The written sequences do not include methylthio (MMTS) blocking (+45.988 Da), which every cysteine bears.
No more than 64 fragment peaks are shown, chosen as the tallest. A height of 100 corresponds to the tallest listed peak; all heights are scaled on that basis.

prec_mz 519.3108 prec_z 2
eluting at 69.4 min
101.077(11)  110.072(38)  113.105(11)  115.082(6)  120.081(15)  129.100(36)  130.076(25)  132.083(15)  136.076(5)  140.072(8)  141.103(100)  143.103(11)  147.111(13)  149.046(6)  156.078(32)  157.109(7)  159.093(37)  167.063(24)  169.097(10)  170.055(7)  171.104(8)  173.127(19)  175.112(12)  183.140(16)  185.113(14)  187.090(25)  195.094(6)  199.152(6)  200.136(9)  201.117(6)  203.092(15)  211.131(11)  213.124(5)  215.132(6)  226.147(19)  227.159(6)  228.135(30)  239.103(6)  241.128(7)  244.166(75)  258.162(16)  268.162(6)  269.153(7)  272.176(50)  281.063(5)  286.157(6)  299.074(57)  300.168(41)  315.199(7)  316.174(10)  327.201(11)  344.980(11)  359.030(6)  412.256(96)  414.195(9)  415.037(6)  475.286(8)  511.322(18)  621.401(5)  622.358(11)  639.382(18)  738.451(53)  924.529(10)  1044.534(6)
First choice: IWVQVPAPK
Estimated probability: 0.99
Modifications: none
Explained intensity: 37%
Cleavages seen: 8 of 8
Precursor neutral mass: 1036.607 Da
Residues whose order the peaks leave open: none
Peaks accounted for:
101.077(11)(?)  110.072(38)(?)  113.105(11)(?)  115.082(6)(?)  120.081(15)(?)  129.100(36)(?)  130.076(25)(?)  132.083(15)(?)  136.076(5)(?)  140.072(8)(?)  141.103(100)(?)  143.103(11)(?)  147.111(13)(y1)  149.046(6)(?)  156.078(32)(?)  157.109(7)(?)  159.093(37)(immonium W)  167.063(24)(?)  169.097(10)(?)  170.055(7)(?)  171.104(8)(?)  173.127(19)(?)  175.112(12)(?)  183.140(16)(?)  185.113(14)(?)  187.090(25)(?)  195.094(6)(?)  199.152(6)(?)  200.136(9)(?)  201.117(6)(?)  203.092(15)(?)  211.131(11)(?)  213.124(5)(?)  215.132(6)(?)  226.147(19)(?)  227.159(6)(?)  228.135(30)(?)  239.103(6)(?)  241.128(7)(?)  244.166(75)(y2)  258.162(16)(?)  268.162(6)(?)  269.153(7)(?)  272.176(50)(a2)  281.063(5)(?)  286.157(6)(?)  299.074(57)(?)  300.168(41)(b2)  315.199(7)(y3)  316.174(10)(?)  327.201(11)(int(VQV))  344.980(11)(?)  359.030(6)(?)  412.256(96)(y4)  414.195(9)(?)  415.037(6)(?)  475.286(8)(?)  511.322(18)(y5)  621.401(5)(?)  622.358(11)(y6-NH3)  639.382(18)(y6)  738.451(53)(y7)  924.529(10)(y8)  1044.534(6)(?)

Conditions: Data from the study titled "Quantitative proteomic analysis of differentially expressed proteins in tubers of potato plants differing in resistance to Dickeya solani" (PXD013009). The sample was taken from Solanum tuberosum. Experimental condition: material: tuber tissue. Enzymatic digestion was performed using trypsin. Spectra were acquired on Q Exactive.